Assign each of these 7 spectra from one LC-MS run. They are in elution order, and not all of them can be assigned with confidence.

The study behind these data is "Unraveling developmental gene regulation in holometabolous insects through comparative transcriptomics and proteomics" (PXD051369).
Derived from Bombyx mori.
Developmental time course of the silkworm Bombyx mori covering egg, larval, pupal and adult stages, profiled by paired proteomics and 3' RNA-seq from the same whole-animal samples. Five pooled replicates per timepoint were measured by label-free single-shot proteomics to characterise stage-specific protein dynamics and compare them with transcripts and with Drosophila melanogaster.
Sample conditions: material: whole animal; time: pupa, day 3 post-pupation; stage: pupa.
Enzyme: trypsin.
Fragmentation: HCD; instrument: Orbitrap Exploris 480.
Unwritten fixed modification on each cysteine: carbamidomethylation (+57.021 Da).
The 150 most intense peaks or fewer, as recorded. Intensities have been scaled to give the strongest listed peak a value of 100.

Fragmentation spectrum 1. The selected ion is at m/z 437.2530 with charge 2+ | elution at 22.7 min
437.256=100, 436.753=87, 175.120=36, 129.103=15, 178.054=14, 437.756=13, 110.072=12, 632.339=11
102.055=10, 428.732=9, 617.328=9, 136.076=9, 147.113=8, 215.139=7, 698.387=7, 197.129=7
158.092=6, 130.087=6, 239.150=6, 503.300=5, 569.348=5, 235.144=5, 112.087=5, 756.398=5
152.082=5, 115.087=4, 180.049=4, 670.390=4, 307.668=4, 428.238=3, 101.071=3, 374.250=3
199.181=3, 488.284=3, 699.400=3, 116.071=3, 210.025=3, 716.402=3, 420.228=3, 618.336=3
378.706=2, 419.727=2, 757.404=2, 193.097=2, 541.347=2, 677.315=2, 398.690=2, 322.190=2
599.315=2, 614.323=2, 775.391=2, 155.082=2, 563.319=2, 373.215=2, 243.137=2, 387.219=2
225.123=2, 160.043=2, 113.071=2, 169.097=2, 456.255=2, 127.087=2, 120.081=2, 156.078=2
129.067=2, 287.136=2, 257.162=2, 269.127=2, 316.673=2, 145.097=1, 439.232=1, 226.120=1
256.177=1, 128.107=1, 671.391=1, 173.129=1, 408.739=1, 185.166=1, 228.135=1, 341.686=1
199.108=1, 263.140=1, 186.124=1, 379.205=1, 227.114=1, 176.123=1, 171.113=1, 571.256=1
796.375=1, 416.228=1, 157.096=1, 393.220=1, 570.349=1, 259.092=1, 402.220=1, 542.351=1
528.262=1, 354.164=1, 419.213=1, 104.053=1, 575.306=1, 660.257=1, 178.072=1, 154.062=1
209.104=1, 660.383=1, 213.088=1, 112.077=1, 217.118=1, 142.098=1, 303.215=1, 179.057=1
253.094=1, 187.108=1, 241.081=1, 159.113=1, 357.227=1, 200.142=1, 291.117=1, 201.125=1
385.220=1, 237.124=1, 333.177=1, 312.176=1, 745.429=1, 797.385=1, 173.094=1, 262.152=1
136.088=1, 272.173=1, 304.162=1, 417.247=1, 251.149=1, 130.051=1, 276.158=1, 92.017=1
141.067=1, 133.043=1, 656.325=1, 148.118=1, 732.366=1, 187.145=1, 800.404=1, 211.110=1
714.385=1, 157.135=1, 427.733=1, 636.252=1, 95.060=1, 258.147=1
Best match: VREALER with an M+1 precursor (confidence 99%)
Mods: none | Elemental formula: C36H65N13O12 | Taxon: Bombyx mori | Order not fixed by the main ion series: none
Peak labels: 437.26 is p^2 M+1, 436.75 is p^2, 175.12 is y1, 437.76 is p^2 M+2, 102.06 is immonium E, 617.33 is y5, 698.39 is b6, 158.09 is y1-NH3, 239.15 is b2-NH3, 569.35 is b5, 112.09 is immonium R-NH3, 756.40 is y6-NH3, 670.39 is a6, 428.24 is p-NH3^2, 488.28 is y4, 618.34 is y5 M+1, 378.71 is y6-NH3^2, 757.40 is y6-NH3 M+1, 541.35 is a5, 599.32 is y5-H2O, 387.22 is y6^2, 456.26 is b4, 287.14 is y2-NH3, 439.23 is b4-NH3, 256.18 is b2, 671.39 is a6 M+1, 379.21 is y6-NH3^2 M+1, 176.12 is y1 M+1, 570.35 is b5 M+1, 542.35 is a5 M+1, 357.23 is a3, 385.22 is b3, 304.16 is y2, 417.25 is y3

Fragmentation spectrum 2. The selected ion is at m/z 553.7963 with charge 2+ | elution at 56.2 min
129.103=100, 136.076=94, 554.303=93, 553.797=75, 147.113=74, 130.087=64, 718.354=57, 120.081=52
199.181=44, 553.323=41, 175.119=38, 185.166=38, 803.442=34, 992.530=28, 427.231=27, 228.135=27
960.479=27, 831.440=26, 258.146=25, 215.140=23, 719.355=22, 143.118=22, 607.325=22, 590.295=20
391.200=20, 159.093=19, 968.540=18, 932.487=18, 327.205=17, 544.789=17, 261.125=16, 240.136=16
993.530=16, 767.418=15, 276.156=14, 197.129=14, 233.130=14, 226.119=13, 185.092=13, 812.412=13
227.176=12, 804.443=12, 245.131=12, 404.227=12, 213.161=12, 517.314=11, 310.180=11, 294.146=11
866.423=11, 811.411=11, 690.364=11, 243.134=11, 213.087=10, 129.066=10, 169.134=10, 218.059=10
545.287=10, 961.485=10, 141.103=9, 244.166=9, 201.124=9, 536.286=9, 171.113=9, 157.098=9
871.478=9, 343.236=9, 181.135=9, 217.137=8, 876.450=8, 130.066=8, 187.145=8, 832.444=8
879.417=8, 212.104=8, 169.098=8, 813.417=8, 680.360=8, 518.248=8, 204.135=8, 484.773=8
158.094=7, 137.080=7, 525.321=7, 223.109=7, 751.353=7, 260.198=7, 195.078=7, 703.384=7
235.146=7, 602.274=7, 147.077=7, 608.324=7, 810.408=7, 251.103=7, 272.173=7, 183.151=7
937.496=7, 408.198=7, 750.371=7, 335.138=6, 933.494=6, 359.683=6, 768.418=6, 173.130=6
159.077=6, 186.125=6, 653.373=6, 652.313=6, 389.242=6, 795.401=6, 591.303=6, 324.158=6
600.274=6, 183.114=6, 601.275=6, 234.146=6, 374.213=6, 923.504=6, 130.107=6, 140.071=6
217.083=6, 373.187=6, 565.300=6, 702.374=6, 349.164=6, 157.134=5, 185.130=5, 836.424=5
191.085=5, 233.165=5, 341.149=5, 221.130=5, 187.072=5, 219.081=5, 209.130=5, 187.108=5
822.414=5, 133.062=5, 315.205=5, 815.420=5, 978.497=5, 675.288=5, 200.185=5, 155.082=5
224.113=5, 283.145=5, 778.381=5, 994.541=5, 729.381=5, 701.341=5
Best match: [+42.0106]-RLDYQLEK (confidence 75%) / anything else (confidence 25%)
Peak labels: 129.10 is y1-H2O, 136.08 is immonium Y, 554.30 is p^2 M+1, 553.80 is p^2, 147.11 is y1, 130.09 is y1-NH3, 718.35 is b5, 803.44 is a6, 427.23 is b3, 960.48 is b7, 831.44 is b6, 258.15 is y2-H2O, 719.36 is b5 M+1, 590.30 is b4, 932.49 is a7, 544.79 is p-H2O^2, 276.16 is y2, 804.44 is a6 M+1, 690.36 is a5, 545.29 is p-H2O^2 M+1, 961.49 is b7 M+1, 832.44 is b6 M+1, 680.36 is y5, 137.08 is immonium Y M+1, 933.49 is a7 M+1, 359.68 is b5^2, 389.24 is y3, 591.30 is b4 M+1, 130.11 is y1-H2O M+1

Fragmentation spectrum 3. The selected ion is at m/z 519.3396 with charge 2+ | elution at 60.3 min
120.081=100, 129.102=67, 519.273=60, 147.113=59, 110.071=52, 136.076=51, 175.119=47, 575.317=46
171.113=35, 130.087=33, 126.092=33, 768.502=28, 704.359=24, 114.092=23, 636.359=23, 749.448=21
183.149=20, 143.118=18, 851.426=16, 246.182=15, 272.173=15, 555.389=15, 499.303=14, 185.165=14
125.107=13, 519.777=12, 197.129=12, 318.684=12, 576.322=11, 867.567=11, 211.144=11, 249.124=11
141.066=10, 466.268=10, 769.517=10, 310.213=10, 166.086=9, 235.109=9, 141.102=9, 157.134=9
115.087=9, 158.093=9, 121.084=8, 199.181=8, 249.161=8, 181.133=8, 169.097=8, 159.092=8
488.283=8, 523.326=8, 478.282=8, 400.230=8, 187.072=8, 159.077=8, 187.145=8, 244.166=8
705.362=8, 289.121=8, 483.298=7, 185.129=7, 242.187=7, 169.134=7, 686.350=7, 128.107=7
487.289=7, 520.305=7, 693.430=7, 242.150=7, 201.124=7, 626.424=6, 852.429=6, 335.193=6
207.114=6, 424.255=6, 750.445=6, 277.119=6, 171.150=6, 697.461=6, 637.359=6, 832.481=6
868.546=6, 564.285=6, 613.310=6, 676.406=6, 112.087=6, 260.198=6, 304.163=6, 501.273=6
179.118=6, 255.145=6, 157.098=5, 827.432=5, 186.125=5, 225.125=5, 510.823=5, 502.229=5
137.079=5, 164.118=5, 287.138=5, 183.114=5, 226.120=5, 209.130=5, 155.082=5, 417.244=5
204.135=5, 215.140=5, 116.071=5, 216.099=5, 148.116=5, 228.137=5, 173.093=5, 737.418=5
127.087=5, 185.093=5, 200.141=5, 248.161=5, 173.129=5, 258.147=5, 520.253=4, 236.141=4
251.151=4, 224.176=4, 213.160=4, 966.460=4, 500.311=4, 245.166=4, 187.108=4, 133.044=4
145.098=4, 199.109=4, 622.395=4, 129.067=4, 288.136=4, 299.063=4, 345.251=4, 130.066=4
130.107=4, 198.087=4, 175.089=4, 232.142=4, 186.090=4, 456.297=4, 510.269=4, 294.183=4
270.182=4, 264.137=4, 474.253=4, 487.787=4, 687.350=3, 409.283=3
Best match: [+42.0106]-KVAAAPLVVK (confidence 85%) / anything else (confidence 15%)
Mods: acetylation on the N-terminus | Elemental formula: C49H88N12O12 | Taxon: Bombyx mori | Order not fixed by the main ion series: P6-L7
Peak labels: 129.10 is y1-H2O, 147.11 is y1, 171.11 is b1, 130.09 is y1-NH3, 768.50 is y8, 143.12 is a1, 246.18 is y2, 555.39 is y5, 867.57 is y9, 466.27 is b5-NH3, 310.21 is int. PLV, 483.30 is b5, 242.19 is a2, 693.43 is b7, 242.15 is b5^2, 626.42 is y6, 697.46 is y7, 676.41 is b7-NH3, 510.82 is p-NH3^2, 148.12 is y1 M+1, 345.25 is y3, 130.11 is y1-H2O M+1, 270.18 is b2, 409.28 is int. PLVV

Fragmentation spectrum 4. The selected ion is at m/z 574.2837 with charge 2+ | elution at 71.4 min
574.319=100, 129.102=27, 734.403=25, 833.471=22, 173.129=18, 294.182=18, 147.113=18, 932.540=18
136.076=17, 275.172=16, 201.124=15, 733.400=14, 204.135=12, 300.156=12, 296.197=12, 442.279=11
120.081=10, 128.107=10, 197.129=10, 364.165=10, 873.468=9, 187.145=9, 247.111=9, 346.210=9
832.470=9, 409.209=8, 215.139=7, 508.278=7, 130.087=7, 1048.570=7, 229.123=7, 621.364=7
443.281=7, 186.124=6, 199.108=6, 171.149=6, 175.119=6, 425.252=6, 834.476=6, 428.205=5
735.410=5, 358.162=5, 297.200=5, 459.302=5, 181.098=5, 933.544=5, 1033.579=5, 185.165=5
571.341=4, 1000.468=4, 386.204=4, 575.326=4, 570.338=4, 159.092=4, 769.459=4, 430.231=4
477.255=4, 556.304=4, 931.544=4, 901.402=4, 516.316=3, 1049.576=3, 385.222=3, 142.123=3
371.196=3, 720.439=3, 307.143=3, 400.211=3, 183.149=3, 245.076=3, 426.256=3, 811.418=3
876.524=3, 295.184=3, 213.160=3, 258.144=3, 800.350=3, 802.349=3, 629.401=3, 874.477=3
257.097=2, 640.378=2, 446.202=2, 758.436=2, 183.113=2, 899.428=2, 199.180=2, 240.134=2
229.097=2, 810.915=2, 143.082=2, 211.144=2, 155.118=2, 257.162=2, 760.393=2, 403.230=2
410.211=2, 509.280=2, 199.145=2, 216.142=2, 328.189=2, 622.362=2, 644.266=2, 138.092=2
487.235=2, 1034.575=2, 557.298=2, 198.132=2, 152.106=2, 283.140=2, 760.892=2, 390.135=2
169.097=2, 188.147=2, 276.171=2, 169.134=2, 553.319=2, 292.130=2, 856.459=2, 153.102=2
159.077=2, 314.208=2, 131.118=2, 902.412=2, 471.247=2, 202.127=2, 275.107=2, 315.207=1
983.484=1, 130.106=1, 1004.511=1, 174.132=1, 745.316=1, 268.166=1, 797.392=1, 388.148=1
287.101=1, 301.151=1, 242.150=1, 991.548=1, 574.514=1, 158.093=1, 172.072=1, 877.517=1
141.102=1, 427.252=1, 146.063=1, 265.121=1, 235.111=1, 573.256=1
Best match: [+42.0106]-TMDELIQQK (confidence 40%) / anything else (confidence 60%)
Peak labels: 129.10 is y1-H2O, 147.11 is y1, 275.17 is y2, 873.47 is y7, 247.11 is a2, 130.09 is y1-NH3, 386.20 is y3-NH3, 516.32 is y4, 385.22 is y3-H2O, 258.14 is y2-NH3, 629.40 is y5, 874.48 is y7 M+1, 257.10 is b2-H2O, 758.44 is y6, 257.16 is y2-H2O, 403.23 is y3, 390.14 is b3, 275.11 is b2, 315.21 is y5^2, 130.11 is y1-H2O M+1, 1004.51 is y8

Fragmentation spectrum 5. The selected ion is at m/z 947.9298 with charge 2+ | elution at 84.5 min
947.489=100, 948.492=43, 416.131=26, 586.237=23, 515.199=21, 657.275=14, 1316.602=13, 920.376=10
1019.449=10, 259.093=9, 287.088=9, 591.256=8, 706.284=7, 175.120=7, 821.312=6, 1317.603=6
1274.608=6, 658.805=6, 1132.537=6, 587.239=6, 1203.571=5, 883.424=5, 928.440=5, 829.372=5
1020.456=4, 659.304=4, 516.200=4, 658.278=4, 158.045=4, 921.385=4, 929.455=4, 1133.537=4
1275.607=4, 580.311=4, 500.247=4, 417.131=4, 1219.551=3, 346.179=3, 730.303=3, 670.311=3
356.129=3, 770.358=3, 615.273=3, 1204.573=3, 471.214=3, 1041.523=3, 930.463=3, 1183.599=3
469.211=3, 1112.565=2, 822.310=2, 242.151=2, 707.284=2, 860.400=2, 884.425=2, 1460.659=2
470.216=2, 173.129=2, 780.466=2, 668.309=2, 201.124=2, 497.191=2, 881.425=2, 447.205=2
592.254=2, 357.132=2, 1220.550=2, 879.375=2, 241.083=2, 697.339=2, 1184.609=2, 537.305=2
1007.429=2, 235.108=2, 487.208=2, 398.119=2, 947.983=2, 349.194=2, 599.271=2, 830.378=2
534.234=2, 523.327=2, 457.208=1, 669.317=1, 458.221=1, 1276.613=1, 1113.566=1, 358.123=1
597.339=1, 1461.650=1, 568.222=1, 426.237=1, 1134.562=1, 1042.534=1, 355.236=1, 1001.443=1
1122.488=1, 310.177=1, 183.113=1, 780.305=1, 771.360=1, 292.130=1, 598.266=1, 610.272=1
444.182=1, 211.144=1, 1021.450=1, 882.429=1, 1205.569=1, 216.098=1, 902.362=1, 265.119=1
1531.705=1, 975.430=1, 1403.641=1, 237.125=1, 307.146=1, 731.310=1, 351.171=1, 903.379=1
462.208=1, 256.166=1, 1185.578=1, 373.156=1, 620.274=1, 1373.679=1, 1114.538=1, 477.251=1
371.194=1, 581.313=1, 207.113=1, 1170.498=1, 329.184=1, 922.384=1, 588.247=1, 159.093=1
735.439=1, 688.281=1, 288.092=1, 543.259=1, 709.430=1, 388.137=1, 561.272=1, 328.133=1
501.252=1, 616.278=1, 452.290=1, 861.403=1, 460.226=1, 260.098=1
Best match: VTYAGSPPFDYCVQYK (confidence 90%)
Mods: only the fixed ones | Elemental formula: C88H123N19O26S | Taxon: Bombyx mori | Order not fixed by the main ion series: V1-T2, V13-Q14, Y15-K16
Peak labels: 1316.60 is y10, 1317.60 is y10 M+1, 658.81 is y10^2, 659.30 is y10^2 M+1, 1219.55 is y9, 346.18 is b3-H2O, 860.40 is y6, 1460.66 is y12, 173.13 is a2, 201.12 is b2, 1220.55 is y9 M+1, 697.34 is y5, 537.31 is y4, 1461.65 is y12 M+1, 1122.49 is y8, 310.18 is y2, 183.11 is b2-H2O, 610.27 is y9^2, 1531.71 is y13, 975.43 is y7, 1403.64 is y11, 561.27 is b6-H2O, 861.40 is y6 M+1

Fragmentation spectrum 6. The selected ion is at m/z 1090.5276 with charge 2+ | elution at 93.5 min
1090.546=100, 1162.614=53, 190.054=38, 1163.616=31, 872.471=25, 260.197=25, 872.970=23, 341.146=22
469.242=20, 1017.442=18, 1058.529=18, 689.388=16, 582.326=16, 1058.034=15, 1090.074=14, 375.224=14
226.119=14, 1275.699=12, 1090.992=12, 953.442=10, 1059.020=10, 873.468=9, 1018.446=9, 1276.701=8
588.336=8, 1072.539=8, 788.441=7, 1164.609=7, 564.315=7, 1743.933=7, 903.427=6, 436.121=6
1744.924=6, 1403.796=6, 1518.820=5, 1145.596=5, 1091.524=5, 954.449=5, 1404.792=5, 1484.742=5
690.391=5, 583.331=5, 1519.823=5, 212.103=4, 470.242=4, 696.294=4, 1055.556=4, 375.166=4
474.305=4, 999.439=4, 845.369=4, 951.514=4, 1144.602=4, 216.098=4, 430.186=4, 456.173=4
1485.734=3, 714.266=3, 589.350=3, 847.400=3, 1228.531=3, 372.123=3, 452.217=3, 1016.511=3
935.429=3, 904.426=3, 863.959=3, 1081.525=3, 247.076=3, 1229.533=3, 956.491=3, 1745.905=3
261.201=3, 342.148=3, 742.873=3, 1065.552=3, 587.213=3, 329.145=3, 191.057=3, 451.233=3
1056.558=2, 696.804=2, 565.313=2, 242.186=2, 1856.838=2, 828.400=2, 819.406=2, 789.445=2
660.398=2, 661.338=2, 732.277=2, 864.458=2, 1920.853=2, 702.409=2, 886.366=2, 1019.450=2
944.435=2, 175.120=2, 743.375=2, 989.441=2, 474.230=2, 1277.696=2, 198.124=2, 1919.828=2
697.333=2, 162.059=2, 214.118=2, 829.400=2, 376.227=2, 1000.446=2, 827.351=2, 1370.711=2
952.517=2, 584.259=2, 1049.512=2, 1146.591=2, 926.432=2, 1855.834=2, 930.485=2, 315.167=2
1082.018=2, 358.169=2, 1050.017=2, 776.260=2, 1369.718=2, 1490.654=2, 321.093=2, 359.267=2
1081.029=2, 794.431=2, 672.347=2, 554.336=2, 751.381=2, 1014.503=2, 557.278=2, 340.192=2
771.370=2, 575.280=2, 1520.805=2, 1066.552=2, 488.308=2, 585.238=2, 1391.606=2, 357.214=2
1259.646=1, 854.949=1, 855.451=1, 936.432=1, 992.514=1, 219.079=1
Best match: [+43.0058]-M[+15.9949]MDPQDKLPNYVTNVDLK (confidence 70%) / [+43.0058]-MM[+15.9949]DPQDKLPNYVTNVDLK (confidence 20%)
Positional isomers that this scan does not fully resolve.
Peak labels (top candidate): 1162.61 is y10, 1163.62 is y10 M+1, 872.47 is y15^2, 260.20 is y2, 872.97 is y15^2 M+1, 341.15 is int. DPQ, 469.24 is int. PQDK, 1058.53 is p-CH4SO^2, 689.39 is y6, 582.33 is int. PQDKL, 375.22 is y3, 1275.70 is y11, 873.47 is y15^2 M+2, 1276.70 is y11 M+1, 588.34 is y5, 1164.61 is y10 M+2, 1743.93 is y15, 903.43 is b15^2, 1744.92 is y15 M+1, 1403.80 is y12, 1518.82 is y13, 1145.60 is y10-NH3, 1404.79 is y12 M+1, 690.39 is y6 M+1, 583.33 is int. PQDKL M+1, 1519.82 is y13 M+1, 470.24 is int. PQDK M+1, 375.17 is int. PNY, 845.37 is b14-NH3^2, 951.51 is y8, 1144.60 is y10-H2O, 456.17 is int. DPQD, 863.96 is y15-NH3^2, 1081.53 is p-H2O^2, 261.20 is y2 M+1, 342.15 is int. DPQ M+1, 1065.55 is y9, 329.15 is int. NVD, 696.80 is b11^2, 242.19 is y2-H2O, 864.46 is y15-NH3^2 M+1, 702.41 is y12^2, 1277.70 is y11 M+2, 376.23 is y3 M+1, 952.52 is y8 M+1, 1146.59 is y10-NH3 M+1, 315.17 is int. VTN, 1082.02 is p-H2O^2 M+1, 575.28 is int. PNYVT, 1066.55 is y9 M+1, 357.21 is y3-H2O

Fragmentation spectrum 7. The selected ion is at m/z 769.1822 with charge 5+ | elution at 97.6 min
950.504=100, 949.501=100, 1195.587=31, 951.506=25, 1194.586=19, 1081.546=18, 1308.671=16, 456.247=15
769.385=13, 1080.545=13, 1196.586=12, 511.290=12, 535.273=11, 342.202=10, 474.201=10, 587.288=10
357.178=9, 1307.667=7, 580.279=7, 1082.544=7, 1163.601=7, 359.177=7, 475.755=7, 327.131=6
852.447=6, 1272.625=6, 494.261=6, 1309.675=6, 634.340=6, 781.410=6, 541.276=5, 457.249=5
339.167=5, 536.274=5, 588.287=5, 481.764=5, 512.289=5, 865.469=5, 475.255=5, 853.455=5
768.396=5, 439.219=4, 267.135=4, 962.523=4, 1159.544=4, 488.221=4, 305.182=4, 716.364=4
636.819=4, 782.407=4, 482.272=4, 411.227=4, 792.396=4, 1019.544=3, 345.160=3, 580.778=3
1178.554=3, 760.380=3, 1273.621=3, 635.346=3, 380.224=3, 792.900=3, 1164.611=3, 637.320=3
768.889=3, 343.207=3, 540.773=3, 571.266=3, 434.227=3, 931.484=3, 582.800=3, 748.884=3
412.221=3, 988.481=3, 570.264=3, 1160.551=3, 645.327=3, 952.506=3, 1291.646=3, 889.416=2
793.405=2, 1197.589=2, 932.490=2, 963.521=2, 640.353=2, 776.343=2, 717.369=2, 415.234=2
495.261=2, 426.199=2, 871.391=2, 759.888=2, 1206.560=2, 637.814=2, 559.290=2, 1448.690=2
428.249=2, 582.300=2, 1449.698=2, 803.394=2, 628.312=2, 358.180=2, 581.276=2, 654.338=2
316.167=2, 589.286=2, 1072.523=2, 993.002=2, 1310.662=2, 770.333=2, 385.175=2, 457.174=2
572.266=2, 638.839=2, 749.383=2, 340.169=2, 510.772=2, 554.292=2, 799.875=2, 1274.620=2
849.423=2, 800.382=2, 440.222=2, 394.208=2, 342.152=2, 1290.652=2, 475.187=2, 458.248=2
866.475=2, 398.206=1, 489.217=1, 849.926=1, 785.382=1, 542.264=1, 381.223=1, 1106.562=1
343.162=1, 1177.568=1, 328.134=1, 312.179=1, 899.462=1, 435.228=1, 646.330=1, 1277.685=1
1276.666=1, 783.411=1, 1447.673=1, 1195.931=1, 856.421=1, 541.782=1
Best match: EWHHWLVGNIPGGDVSAGETLSGYIGSGPPQGTGIHR with an M+3 precursor (confidence 90%)
Mods: none | Elemental formula: C171H252N50O52 | Taxon: Bombyx mori | Order not fixed by the main ion series: E1-W5, G8-N9, P11-D14, S16-E19, T20-L21, G23-Y24, P30-Q31, G32-I35, H36-R37
Peak labels: 580.28 is b9^2, 1163.60 is y12, 1272.63 is b10, 481.76 is y9^2, 865.47 is y8, 962.52 is y9, 1159.54 is b9, 636.82 is b10^2, 792.40 is y16^2, 1019.54 is y10, 580.78 is b9^2 M+1, 1273.62 is b10 M+1, 792.90 is y16^2 M+1, 1164.61 is y12 M+1, 637.32 is b10^2 M+1, 571.27 is b9-H2O^2, 582.80 is y12^2 M+1, 748.88 is y15^2, 988.48 is b7, 1160.55 is b9 M+1, 889.42 is b6, 793.41 is y16^2 M+2, 963.52 is y9 M+1, 640.35 is y6, 776.34 is b5, 871.39 is b6-H2O, 582.30 is y12^2, 628.31 is b10-NH3^2, 581.28 is b9^2 M+2, 638.84 is y13^2, 749.38 is y15^2 M+1, 799.88 is b14^2, 1274.62 is b10 M+2, 849.42 is b15^2, 800.38 is b14^2 M+1, 866.48 is y8 M+1, 849.93 is b15^2 M+1, 1106.56 is y11, 312.18 is y2, 899.46 is y18^2, 1276.67 is y13, 856.42 is y27^3